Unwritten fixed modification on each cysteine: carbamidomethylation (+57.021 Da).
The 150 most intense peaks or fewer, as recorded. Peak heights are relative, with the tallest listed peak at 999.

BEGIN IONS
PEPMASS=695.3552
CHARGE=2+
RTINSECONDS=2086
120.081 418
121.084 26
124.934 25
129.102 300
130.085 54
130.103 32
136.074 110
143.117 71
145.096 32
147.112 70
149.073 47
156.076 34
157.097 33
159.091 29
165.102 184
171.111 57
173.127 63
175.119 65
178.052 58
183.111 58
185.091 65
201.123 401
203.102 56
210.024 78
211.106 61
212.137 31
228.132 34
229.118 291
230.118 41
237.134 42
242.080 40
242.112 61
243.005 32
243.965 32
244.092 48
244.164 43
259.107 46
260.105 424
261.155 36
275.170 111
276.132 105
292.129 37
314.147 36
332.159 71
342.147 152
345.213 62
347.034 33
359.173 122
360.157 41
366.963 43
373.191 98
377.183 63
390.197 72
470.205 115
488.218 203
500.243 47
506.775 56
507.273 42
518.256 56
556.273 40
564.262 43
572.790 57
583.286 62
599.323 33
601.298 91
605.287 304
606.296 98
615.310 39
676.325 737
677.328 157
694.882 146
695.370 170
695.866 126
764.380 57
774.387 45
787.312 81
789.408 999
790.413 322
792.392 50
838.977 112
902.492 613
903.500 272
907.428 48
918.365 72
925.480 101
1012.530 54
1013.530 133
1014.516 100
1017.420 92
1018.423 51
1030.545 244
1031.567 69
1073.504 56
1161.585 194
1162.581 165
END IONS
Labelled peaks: 147.11 -> y1+ | 275.17 -> y3+ | 390.20 -> y4+ | 518.26 -> y5+ | 605.29 -> y6+ | 676.33 -> y7+ | 789.41 -> y8+ | 902.49 -> y9+ | 1030.55 -> y10+ | 1161.59 -> y11+ | 229.12 -> b2+ | 360.16 -> b3+ | 488.22 -> b4+ | 601.30 -> b5+ | 129.10 -> y1-H2O+ | 130.09 -> y1-NH3+ | 500.24 -> y5-H2O+ | 1012.53 -> y10-H2O+ | 1013.53 -> y10-NH3+ | 506.78 -> y10-H2O++ | 572.79 -> y11-NH3++ | 211.11 -> b2-H2O+ | 342.15 -> b3-H2O+ | 470.21 -> b4-H2O+ | 583.29 -> b5-H2O+ | 201.12 -> a2+ | 332.16 -> a3+ | 244.09 -> int. QD | 260.11 -> int. MQ | 359.17 -> int. VMQ | 373.19 -> int. MQI | 507.27 -> y10-H2O++ 13C | 606.30 -> y6+ 13C | 677.33 -> y7+ 13C | 790.41 -> y8+ 13C | 903.50 -> y9+ 13C | 1162.58 -> y11+ 13C
Peptide: EVMQIIASQDGAK - 99%
Mods: none; Mass error: -0.8 ppm; Intensity explained: 65%

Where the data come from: The peptides result from digestion with trypsin. These are HCD spectra acquired on LTQ Orbitrap Elite.